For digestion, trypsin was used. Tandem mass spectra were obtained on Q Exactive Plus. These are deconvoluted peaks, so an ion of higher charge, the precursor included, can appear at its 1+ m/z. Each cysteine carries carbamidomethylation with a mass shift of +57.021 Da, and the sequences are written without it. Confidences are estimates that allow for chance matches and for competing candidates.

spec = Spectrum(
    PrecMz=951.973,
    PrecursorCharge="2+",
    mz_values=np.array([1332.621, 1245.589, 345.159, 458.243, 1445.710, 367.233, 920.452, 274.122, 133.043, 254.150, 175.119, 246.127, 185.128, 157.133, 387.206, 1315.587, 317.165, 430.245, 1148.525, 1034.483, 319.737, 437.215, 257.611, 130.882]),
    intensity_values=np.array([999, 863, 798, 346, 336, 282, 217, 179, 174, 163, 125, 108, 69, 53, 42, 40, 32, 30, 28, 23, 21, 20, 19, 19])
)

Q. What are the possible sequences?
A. ALCIISPNNPTGEVFDR
Confidence: almost certain, 99%

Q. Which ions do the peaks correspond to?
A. [(1332.621, "y12"), (1245.589, "y11"), (345.159, "b3"), (458.243, "b4"), (1445.710, "y13"), (920.452, "y8"), (274.122, "int. LC"), (133.043, "imm(C(cam))"), (175.119, "y1"), (246.127, "int. LC-CO"), (185.128, "b2"), (157.133, "a2"), (387.206, "int. LCI"), (1315.587, "y12-NH3"), (317.165, "a3"), (1148.525, "y10"), (1034.483, "y9"), (437.215, "y3")]